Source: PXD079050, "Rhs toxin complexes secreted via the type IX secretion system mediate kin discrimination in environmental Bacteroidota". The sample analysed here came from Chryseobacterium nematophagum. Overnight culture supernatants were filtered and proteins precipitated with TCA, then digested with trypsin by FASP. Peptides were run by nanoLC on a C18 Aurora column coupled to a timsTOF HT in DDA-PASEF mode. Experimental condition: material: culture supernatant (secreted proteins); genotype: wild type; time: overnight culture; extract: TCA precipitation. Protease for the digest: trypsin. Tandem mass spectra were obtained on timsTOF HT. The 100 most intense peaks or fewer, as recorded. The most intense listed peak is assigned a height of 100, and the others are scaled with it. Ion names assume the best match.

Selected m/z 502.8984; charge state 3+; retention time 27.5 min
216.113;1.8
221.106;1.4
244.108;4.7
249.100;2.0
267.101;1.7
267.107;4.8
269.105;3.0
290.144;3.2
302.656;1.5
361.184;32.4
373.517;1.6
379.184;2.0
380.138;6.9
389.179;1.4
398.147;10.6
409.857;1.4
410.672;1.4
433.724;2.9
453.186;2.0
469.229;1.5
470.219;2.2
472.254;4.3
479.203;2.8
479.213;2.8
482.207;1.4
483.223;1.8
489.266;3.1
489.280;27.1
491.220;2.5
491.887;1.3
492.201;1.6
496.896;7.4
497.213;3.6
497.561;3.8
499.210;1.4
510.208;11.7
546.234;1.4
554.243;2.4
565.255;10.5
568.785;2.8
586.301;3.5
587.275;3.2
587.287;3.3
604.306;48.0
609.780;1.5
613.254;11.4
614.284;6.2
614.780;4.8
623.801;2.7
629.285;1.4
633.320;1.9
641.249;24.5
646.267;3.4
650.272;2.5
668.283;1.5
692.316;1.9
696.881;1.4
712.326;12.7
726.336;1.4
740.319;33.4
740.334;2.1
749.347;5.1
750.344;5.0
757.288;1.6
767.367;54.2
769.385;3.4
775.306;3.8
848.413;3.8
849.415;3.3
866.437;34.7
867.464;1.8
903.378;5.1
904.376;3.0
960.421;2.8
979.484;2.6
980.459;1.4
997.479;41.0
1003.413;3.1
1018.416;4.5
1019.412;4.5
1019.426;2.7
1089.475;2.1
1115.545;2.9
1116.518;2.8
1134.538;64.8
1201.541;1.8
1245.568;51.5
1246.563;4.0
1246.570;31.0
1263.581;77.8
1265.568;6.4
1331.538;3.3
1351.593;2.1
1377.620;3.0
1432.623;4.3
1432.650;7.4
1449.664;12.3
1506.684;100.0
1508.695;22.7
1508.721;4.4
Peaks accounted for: 1506.684: parent, 1263.581: y10, 1134.538: y9, 767.367: y6, 1245.568: y10-18, 604.306: y5, 997.479: y8, 866.437: y7, 740.319: b6, 361.184: y3, 1246.570: y10-18+i, 489.280: y4, 641.249: b5, 712.326: a6, 1449.664: y11, 510.208: b4, 613.254: a5, 398.147: int EHM, 496.896: parent-18^3, 380.138: int EHM-18, 903.378: b7, 749.347: y6-18, 750.344: y6-18+i, 267.107: int EH, 244.108: b2, 1019.412: b8+i, 1018.416: b8, 1432.623: y11-17, 472.254: y4-17, 1246.563: y10-18+i, 586.301: y5-18, 290.144: y2, 587.275: y5-17, 904.376: b7+i, 269.105: int HM, 433.724: y7^2, 1116.518: y9-18, 1019.426: b8+i, 249.100: int EH-18, 453.186: int WEH, 216.113: a2, 492.201: b4-18, 302.656: y5^2, 980.459: y8-17
Possible peptides: {"GWEHMVYDKADR": "99%"}
Mods: none
Precursor error: +0.8 ppm
Cleavages seen: 10 of 11
Order not shown by the fragments: D11-R12